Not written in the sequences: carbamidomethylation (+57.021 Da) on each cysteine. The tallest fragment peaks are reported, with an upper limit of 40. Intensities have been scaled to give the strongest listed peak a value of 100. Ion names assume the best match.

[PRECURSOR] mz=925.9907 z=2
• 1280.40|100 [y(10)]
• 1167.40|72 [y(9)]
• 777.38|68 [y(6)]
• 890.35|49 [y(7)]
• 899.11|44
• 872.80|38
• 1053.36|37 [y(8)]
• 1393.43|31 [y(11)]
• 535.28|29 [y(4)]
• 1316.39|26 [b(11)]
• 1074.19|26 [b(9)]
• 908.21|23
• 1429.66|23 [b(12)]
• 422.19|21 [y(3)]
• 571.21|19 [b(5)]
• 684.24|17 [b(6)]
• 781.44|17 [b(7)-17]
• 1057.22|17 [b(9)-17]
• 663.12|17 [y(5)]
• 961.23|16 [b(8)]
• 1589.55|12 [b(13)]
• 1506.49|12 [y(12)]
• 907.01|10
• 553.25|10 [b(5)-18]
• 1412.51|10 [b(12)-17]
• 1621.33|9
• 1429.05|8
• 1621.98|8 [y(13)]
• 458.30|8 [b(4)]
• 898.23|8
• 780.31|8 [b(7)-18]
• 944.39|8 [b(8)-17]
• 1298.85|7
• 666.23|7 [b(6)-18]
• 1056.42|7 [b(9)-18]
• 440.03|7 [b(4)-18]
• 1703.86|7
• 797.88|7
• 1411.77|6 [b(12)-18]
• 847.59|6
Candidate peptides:
1. TQDLILNYINQLCDK: almost certain, 99%
Modified residues: only the fixed ones
Elemental formula: C80H131N21O27S
Calculated mass: 1849.9244 Da
Share of listed intensity explained: 80%
Cleavages seen: 12 of 14
Neutral mass: 1849.967 Da

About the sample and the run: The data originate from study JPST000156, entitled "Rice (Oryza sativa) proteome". Sampled organism(s): Oryza sativa. Digestion was done with trypsin. Source instrument: LTQ Orbitrap. Fragment tolerance: 0.5 m/z.